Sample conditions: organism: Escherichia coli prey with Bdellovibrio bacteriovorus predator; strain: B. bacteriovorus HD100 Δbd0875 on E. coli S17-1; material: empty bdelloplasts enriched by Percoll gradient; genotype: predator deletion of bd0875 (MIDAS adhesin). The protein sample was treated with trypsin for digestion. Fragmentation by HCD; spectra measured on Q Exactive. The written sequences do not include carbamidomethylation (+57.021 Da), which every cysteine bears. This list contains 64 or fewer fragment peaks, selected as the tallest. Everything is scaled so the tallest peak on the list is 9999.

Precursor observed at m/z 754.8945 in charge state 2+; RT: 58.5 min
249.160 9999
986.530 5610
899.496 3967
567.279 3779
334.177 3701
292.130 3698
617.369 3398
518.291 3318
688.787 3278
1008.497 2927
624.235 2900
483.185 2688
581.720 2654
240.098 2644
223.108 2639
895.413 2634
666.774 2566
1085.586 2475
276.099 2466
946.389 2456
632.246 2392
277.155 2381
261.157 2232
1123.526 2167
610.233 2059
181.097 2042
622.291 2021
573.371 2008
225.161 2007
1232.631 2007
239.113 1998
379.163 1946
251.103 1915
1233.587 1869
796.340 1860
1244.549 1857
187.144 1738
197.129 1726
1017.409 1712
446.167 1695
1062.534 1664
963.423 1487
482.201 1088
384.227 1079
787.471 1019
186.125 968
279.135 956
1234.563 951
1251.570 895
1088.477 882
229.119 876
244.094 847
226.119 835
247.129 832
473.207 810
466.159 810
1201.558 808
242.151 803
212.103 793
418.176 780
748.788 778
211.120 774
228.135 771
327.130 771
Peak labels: 261.157 (y2 +NK), 518.291 (y5 +GSL), 617.369 (y6 +V), 787.471 (y8 +GI), 1062.534 (y10 +DC), 1232.631 (y12 +GI), 277.155 (b2 +YI), 334.177 (b3 +G), 249.160 (a2)
Peptide candidates:
#1 YIGIDCGIVGSLNK, secure
Theoretical neutral mass: 1507.7705 Da; Explained intensity: 23%; Bond coverage: 7 of 13; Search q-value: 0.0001; Precursor neutral mass: 1507.774 Da